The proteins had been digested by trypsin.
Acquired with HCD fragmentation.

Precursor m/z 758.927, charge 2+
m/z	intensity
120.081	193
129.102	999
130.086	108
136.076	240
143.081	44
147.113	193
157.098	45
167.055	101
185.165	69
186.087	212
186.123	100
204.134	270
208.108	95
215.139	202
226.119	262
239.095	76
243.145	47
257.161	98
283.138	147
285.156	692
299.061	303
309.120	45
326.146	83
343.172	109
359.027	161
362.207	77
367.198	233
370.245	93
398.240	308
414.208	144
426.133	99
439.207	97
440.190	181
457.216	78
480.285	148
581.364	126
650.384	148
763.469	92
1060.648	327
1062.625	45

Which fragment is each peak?
147.11 [y1+]; 204.13 [y2+]; 367.20 [y3+]; 480.29 [y4+]; 650.38 [y6+]; 763.47 [y7+]; 1060.65 [y10+]; 343.17 [b3+]; 457.22 [b4+]; 129.10 [y1-H2O+]; 130.09 [y1-NH3+]; 186.12 [y2-H2O+]; 326.15 [b3-NH3+]; 439.21 [b4-H2O+]; 440.19 [b4-NH3+]; 581.36 [int(PSLLGI)]; 136.08 [immonium Y]

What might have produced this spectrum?
1. [Carbamyl]-GNKNPSLLGILYGK	99%

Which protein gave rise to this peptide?
1-acyl-sn-glycerol-3-phosphate acyltransferase gamma (AGPAT3, Q9NRZ7), residues 234 to 247.

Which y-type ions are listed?
y1, y2, y3, y4, y6, y7 and y10.